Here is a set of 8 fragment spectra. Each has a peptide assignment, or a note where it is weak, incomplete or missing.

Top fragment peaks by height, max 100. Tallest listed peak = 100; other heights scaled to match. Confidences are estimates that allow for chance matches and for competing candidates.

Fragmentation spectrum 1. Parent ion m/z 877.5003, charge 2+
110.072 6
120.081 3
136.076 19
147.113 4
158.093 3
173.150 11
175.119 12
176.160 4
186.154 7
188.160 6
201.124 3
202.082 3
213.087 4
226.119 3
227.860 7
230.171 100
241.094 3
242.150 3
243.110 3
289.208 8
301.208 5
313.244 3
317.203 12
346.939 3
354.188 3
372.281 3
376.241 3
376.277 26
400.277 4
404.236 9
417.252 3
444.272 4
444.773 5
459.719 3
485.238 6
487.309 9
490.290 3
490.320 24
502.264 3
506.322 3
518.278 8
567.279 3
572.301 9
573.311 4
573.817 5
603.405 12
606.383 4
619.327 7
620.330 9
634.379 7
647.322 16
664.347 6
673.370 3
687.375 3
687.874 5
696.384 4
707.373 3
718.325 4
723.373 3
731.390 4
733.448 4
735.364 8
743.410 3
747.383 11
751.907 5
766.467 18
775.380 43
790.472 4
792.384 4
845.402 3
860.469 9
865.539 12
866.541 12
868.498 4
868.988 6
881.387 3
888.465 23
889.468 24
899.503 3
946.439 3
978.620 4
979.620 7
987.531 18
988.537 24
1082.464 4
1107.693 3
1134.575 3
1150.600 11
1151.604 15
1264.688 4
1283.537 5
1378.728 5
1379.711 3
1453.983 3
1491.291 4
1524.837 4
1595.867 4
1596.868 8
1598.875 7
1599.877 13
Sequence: (+229.16)-SSNEQIVYINK(+229.16) picked at isotope +1
Est. probability: 99%
Explained peaks: 376.277 = y1, 490.320 = y2, 603.405 = y3, 766.467 = y4, 865.539 = y5, 978.620 = y6, 317.203 = b1, 404.236 = b2, 518.278 = b3, 647.322 = b4, 775.380 = b5, 888.465 = b6, 987.531 = b7, 1150.600 = b8, 289.208 = a1, 376.241 = a2, 619.327 = a4, 747.383 = a5, 860.469 = a6, 485.238 = int NEQI, 136.076 = Y immonium, 230.171 = tag ion, 620.330 = a4 M+1, 866.541 = y5 M+1, 889.468 = b6 M+1, 979.620 = y6 M+1, 988.537 = b7 M+1, 1151.604 = b8 M+1

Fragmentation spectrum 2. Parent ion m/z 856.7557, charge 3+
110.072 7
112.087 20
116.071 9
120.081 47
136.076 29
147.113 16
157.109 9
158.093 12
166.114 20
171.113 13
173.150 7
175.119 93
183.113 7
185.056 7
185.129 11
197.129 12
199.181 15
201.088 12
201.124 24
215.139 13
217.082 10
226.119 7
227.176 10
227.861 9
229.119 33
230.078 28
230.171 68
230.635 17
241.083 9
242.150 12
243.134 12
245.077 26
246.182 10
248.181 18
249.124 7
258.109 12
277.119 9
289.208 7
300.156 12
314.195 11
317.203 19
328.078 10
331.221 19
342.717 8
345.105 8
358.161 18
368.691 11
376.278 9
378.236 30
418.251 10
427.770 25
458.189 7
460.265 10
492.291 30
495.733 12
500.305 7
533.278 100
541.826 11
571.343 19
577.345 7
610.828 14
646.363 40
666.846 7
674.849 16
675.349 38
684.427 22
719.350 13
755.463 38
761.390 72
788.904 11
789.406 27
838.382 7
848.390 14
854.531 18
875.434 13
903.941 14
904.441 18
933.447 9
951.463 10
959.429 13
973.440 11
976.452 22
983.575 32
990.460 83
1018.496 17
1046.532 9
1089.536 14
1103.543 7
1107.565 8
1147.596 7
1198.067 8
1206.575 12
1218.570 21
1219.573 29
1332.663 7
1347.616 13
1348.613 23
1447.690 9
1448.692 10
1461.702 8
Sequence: (+229.16)-STDLDNDIDELIQEFEERR picked at isotope +2
Est. probability: 99%
Explained peaks: 175.119 = y1, 331.221 = y2, 166.114 = y2²⁺, 460.265 = y3, 230.635 = y3²⁺, 368.691 = y5²⁺, 674.849 = y10²⁺, 788.904 = y12²⁺, 317.203 = b1, 418.251 = b2, 533.278 = b3, 646.363 = b4, 761.390 = b5, 875.434 = b6, 990.460 = b7, 1103.543 = b8, 1218.570 = b9, 1347.616 = b10, 157.109 = y1-H2O, 158.093 = y1-NH3, 314.195 = y2-NH3, 719.350 = y5-NH3, 848.390 = y6-NH3, 976.452 = y7-NH3, 1089.536 = y8-NH3, 973.440 = b7-NH3, 289.208 = a1, 345.105 = int DND, 358.161 = int IDE, 458.189 = int DLDN, 112.087 = R-NH3 immonium, 120.081 = F immonium, 230.171 = tag ion, 675.349 = y10²⁺ M+1, 789.406 = y12²⁺ M+1, 1219.573 = b9 M+1, 1348.613 = b10 M+1

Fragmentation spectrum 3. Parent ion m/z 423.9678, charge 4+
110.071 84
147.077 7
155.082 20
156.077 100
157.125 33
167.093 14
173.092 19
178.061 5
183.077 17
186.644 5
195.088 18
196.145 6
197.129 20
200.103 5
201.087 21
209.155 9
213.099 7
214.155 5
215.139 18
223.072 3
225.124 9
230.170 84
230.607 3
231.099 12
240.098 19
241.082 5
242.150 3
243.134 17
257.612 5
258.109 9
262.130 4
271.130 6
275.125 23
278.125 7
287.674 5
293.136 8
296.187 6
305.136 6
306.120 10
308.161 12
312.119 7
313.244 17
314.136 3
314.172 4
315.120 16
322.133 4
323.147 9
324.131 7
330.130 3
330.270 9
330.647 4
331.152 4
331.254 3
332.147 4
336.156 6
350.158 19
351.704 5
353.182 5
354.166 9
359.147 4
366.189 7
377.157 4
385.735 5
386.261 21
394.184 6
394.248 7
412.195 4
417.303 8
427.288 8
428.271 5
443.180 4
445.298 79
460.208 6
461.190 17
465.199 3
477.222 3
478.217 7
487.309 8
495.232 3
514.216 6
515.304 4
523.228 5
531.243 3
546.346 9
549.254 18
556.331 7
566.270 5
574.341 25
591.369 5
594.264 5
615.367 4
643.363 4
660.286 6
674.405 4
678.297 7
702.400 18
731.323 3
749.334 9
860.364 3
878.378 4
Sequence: SK(+229.16)EQLEAEAQGHH
Est. probability: 99%
Explained peaks: 156.077 = y1, 293.136 = y2, 350.158 = y3, 478.217 = y4, 549.254 = y5, 678.297 = y6, 749.334 = y7, 878.378 = y8, 445.298 = b2, 574.341 = b3, 287.674 = b3²⁺, 702.400 = b4, 351.704 = b4²⁺, 275.125 = y2-H2O, 332.147 = y3-H2O, 460.208 = y4-H2O, 461.190 = y4-NH3, 231.099 = y4-NH3²⁺, 660.286 = y6-H2O, 330.647 = y6-H2O²⁺, 731.323 = y7-H2O, 860.364 = y8-H2O, 427.288 = b2-H2O, 428.271 = b2-NH3, 556.331 = b3-H2O, 417.303 = a2, 546.346 = a3, 674.405 = a4, 167.093 = int GH-CO, 173.092 = int EA-CO, 183.077 = int EA-H2O, 195.088 = int GH, 200.103 = int AQ, 201.087 = int EA, 214.155 = int QL-CO, 215.139 = int LE-CO, 225.124 = int LE-H2O, 240.098 = int EQ-H2O, 242.150 = int QL, 243.134 = int LE, 258.109 = int EQ, 312.119 = int EAE-H2O, 314.172 = int LEA, 323.147 = int QGH, 330.130 = int EAE, 394.184 = int AQGH, 487.309 = int K(+229.16)E, 615.367 = int K(+229.16)EQ, 110.071 = H immonium, 230.170 = tag ion

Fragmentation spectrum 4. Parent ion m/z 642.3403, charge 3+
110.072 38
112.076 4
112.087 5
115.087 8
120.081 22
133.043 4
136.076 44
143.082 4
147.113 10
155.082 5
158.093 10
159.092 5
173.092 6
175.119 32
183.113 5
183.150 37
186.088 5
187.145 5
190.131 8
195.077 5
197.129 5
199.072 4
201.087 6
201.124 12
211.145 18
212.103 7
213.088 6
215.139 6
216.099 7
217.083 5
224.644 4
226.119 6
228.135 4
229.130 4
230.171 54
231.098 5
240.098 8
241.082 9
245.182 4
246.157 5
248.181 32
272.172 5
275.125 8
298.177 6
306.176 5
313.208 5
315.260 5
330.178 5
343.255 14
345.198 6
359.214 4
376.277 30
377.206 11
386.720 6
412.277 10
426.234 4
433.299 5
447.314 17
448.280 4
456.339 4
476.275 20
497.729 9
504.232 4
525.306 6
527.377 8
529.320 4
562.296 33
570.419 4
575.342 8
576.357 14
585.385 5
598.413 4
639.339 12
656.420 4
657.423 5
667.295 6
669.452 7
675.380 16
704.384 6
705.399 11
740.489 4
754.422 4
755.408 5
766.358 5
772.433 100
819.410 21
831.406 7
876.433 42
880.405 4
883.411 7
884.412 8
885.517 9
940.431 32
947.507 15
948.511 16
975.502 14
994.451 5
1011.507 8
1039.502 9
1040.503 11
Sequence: (+229.16)-M(+15.99)VYEDGVIPLSQTAR picked at isotope +1
Est. probability: 99%
Explained peaks: 175.119 = y1, 246.157 = y2, 562.296 = y5, 675.380 = y6, 772.433 = y7, 386.720 = y7²⁺, 885.517 = y8, 377.206 = b1, 476.275 = b2, 639.339 = b3, 883.411 = b5, 940.431 = b6, 1039.502 = b7, 158.093 = y1-NH3, 229.130 = y2-NH3, 330.178 = y3-NH3, 754.422 = y7-H2O, 755.408 = y7-NH3, 412.277 = b2-CH4SO, 575.342 = b3-CH4SO, 704.384 = b4-CH4SO, 819.410 = b5-CH4SO, 876.433 = b6-CH4SO, 975.502 = b7-CH4SO, 448.280 = a2, 1011.507 = a7, 298.177 = int PLS, 426.234 = int PLSQ, 112.087 = R-NH3 immonium, 136.076 = Y immonium, 230.171 = tag ion, 884.412 = b5 M+1, 1040.503 = b7 M+1

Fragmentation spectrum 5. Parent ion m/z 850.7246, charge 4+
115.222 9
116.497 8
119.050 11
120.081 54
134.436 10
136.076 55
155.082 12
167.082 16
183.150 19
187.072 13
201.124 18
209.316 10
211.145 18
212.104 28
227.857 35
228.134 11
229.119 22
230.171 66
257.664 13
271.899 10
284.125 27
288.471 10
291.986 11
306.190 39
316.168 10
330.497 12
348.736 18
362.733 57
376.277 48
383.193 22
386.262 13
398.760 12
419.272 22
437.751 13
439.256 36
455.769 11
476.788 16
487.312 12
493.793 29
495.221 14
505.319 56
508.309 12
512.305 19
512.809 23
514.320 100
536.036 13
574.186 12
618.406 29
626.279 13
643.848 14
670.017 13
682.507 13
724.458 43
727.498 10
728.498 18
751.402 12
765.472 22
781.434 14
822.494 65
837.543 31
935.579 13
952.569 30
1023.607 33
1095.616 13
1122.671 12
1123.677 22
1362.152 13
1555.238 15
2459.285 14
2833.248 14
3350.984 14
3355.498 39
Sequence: (+229.16)-GVQPLLDAVLDYLPNPGEVENLGFIEK(+229.16) picked at isotope +2
Est. probability: 98%
Explained peaks: 376.277 = y1, 505.319 = y2, 618.406 = y3, 765.472 = y4, 822.494 = y5, 935.579 = y6, 386.262 = b2, 514.320 = b3, 724.458 = b5, 837.543 = b6, 952.569 = b7, 1023.607 = b8, 1122.671 = b9, 487.312 = y2-H2O, 284.125 = int PGE, 383.193 = int PGEV, 439.256 = int PLLD, 495.221 = int PNPGE, 626.279 = int PGEVEN, 120.081 = F immonium, 136.076 = Y immonium, 230.171 = tag ion, 1123.677 = b9 M+1

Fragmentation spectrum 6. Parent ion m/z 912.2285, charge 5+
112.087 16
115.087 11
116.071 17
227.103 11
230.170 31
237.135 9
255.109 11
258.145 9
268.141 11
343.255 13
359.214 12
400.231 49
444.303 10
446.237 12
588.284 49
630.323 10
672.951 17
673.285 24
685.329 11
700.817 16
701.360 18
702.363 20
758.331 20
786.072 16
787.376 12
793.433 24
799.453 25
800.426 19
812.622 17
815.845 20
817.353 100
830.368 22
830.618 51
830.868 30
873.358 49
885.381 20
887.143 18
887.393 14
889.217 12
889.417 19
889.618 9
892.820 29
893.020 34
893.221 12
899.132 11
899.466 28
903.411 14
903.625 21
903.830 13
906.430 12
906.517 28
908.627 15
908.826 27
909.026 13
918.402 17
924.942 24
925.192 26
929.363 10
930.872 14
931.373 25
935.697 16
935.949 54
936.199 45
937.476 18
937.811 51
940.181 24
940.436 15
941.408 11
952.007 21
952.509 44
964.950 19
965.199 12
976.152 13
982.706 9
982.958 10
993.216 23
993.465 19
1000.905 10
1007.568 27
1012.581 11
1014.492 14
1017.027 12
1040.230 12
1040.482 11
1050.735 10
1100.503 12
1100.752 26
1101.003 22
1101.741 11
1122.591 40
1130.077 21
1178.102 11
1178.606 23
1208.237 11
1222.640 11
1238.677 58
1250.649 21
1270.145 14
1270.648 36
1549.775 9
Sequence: (+229.16)-ENDNDTPRNDDDDDRPSPPEEPAAGPRDPEVLVATEQRP picked at isotope +2
Est. probability: 99%
Explained peaks: 116.071 = y1, 400.231 = y3, 630.323 = y5, 701.360 = y6, 800.426 = y7, 1012.581 = y9, 1238.677 = y11, 952.007 = y18²⁺, 1178.102 = y22²⁺, 1270.145 = y24²⁺, 899.132 = y25³⁺, 937.476 = y26³⁺, 359.214 = b1, 588.284 = b3, 817.353 = b5, 918.402 = b6, 700.817 = b10²⁺, 758.331 = b11²⁺, 815.845 = b12²⁺, 873.358 = b13²⁺, 930.872 = b14²⁺, 672.951 = b15³⁺, 112.087 = R-NH3 immonium, 230.170 = tag ion, 673.285 = b15³⁺ M+1, 702.363 = y6 M+1, 899.466 = y25³⁺ M+1, 931.373 = b14²⁺ M+1, 937.811 = y26³⁺ M+1, 952.509 = y18²⁺ M+1, 1178.606 = y22²⁺ M+1, 1270.648 = y24²⁺ M+1

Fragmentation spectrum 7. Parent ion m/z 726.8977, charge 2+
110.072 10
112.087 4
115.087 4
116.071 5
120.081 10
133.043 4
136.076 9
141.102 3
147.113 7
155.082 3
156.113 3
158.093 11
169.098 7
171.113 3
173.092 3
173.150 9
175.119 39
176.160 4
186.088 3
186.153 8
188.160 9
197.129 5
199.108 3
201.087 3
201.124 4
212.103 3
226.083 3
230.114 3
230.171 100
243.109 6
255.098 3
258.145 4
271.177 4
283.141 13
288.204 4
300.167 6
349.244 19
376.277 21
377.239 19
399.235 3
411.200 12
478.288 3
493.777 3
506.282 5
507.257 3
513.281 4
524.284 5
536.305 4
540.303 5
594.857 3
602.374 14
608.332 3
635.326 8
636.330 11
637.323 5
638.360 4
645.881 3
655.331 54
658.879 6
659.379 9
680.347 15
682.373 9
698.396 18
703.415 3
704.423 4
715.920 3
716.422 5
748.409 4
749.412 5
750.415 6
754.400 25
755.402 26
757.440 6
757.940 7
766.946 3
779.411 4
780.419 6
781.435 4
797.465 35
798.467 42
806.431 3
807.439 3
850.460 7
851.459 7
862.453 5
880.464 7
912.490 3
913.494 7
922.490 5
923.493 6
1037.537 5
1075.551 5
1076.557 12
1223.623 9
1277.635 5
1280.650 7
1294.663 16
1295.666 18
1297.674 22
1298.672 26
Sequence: (+229.16)-FYDVPANQLR picked at isotope +1
Est. probability: 99%
Explained peaks: 175.119 = y1, 288.204 = y2, 698.396 = y6, 797.465 = y7, 399.235 = y7²⁺, 912.490 = y8, 1075.551 = y9, 377.239 = b1, 540.303 = b2, 655.331 = b3, 754.400 = b4, 851.459 = b5, 922.490 = b6, 158.093 = y1-NH3, 271.177 = y2-NH3, 513.281 = y4-NH3, 637.323 = b3-H2O, 349.244 = a1, 283.141 = int PAN, 411.200 = int PANQ, 524.284 = int PANQL, 112.087 = R-NH3 immonium, 120.081 = F immonium, 136.076 = Y immonium, 230.171 = tag ion, 755.402 = b4 M+1, 798.467 = y7 M+1, 913.494 = y8 M+1, 923.493 = b6 M+1, 1076.557 = y9 M+1

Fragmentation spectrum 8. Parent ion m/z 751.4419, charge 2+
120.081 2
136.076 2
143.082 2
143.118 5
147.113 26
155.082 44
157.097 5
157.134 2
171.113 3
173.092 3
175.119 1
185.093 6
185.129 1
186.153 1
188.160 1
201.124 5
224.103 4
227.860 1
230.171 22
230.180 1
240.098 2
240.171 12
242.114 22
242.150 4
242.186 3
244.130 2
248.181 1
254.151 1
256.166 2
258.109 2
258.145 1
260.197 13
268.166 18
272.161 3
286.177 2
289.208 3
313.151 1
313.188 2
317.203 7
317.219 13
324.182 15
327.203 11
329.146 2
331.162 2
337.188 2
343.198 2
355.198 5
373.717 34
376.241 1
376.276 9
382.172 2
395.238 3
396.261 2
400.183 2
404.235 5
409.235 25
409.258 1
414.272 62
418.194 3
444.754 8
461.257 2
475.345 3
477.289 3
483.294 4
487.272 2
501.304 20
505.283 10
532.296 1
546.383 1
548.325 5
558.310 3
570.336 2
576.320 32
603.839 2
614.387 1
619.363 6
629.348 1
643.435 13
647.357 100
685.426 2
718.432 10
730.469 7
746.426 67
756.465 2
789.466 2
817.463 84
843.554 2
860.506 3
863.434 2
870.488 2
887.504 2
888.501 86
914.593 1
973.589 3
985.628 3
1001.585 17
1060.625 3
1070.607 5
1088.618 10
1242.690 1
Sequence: SSTAAVAAISPGIK(+229.16)
Est. probability: 75%
Explained peaks: 376.276 = y1, 546.383 = y3, 643.435 = y4, 730.469 = y5, 843.554 = y6, 914.593 = y7, 985.628 = y8, 418.194 = b5, 258.109 = b3-H2O, 329.146 = b4-H2O, 400.183 = b5-H2O, 230.171 = tag ion

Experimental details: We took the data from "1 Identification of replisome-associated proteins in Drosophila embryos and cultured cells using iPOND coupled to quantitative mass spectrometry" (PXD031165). Sample: Drosophila melanogaster. Proteolytic enzyme: trypsin. Fragmentation | HCD.